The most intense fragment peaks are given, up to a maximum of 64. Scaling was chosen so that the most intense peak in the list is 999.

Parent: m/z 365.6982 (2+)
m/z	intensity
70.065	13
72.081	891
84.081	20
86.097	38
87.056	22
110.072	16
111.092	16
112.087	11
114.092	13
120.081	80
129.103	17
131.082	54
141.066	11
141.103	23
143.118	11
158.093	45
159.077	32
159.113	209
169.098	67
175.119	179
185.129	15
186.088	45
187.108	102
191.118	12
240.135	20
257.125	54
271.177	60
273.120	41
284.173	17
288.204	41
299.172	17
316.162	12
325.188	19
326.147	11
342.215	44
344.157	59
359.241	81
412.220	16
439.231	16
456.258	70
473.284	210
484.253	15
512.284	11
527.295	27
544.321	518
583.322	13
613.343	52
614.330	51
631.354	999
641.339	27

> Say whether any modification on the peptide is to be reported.
Yes, acetylation on the N-terminus.

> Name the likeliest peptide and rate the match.
[Acetyl]-GQSGAIR, good

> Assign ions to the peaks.
631.354 is y6, 175.119 is y1, 359.241 is y3, 271.177 is y2-NH3, 344.157 is int. QSGA, 613.343 is y6-H2O, 614.330 is y6-NH3, 158.093 is y1-NH3, 342.215 is y3-NH3, 288.204 is y2, 273.120 is int. QSG, 86.097 is immonium L/I, 112.087 is immonium R-NH3

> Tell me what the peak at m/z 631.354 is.
mz=631.354; ion=y6; description=the last 6 residues (QSGAIR), charge 1+

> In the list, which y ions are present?
y1, y2, y3 and y6.

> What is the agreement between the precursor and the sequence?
+6.7 ppm, based on a calculated m/z of 365.6958.